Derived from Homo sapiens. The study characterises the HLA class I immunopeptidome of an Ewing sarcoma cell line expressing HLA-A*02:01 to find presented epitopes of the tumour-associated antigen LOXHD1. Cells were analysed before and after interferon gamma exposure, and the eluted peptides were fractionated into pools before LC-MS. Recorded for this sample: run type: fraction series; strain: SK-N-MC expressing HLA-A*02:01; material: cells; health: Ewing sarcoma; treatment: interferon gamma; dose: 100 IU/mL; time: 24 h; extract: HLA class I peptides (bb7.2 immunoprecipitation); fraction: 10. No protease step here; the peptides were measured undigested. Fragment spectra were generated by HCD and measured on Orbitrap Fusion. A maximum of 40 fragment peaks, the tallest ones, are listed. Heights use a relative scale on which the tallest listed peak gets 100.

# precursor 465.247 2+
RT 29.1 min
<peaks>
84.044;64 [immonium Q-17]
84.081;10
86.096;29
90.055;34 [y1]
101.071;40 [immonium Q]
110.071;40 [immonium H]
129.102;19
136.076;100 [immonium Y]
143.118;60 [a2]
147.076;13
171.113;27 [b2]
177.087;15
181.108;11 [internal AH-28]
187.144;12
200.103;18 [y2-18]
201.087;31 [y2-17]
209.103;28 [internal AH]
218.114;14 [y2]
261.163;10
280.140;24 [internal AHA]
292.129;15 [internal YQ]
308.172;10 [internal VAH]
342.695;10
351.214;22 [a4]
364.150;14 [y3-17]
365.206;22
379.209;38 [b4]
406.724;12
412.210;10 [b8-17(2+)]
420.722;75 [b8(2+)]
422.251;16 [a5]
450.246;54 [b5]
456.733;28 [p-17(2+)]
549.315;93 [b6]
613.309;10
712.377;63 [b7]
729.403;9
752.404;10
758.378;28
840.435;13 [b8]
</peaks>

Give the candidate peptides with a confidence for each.
AVAHAVYQA
Conf.: secure

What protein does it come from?
Serine/threonine-protein kinase SMG1 (SMG1, Q96Q15), residues 543 to 551.

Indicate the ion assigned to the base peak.
Peak m/z 136.076 -> immonium Y: the immonium ion of tyrosine.

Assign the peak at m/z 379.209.
mz=379.209; ion=b4; description=the first 4 residues (AVAH), charge 1+